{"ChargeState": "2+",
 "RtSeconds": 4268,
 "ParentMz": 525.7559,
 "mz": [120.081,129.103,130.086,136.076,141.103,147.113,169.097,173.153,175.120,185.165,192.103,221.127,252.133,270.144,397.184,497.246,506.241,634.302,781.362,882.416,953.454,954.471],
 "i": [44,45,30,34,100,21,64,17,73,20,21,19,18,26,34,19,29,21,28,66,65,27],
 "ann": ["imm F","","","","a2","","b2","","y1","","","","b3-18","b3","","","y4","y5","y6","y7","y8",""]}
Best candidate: PATFQAMER (99%)
PTMs: none; Formula: C45H71N13O14S; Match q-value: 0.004; Source protein: Acetyl-CoA carboxylase (CUT6, A0A9P8NP38); Protein positions: 332-340; Order taken from the database: A6-E8

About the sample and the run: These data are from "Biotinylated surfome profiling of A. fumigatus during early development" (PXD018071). Organism(s): Aspergillus fumigatus CEA10. Digestion was done with trypsin. Instrument used: Q Exactive HF.